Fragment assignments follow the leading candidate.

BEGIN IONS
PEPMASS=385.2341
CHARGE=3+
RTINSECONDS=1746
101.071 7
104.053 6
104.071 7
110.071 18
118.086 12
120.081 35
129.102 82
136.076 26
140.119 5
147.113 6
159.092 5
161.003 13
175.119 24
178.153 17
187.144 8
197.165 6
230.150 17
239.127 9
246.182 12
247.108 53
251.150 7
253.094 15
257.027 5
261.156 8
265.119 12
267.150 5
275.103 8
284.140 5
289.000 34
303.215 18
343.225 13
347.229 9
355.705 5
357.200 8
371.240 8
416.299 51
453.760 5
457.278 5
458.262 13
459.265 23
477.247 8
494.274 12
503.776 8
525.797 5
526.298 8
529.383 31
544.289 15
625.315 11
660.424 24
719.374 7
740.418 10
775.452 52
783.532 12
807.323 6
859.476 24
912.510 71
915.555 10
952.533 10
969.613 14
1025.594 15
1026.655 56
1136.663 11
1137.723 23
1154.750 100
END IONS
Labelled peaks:
y1 175.119
y2 303.215
y3 416.299
y4 529.383
y5 660.424
y6 775.452
y7 912.510
y8 1025.594
b4 494.274
b5 625.315
b4-NH3 477.247
b4-NH3++ 239.127
imm. M 104.053
imm. H 110.071
What it could be:
#1 KLHDMIIKR: 99%
Elemental formula: C51H92N16O12S | Calculated monoisotopic mass: 1152.6801 Da | Error: +0.3 ppm | Explained intensity: 30% | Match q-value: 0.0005 | Protein's organism: Homo sapiens | Precursor neutral mass: 1152.680 Da

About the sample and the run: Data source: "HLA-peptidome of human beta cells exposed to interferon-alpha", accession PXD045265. Source species: Homo sapiens. The sample: strain: ECN90 beta-cell line; material: pancreatic beta cells; treatment: interferon-alpha; fraction: odd HPLC fractions pool. The peptides went into the measurement without being digested by a protease. Spectra were acquired on Q Exactive HF.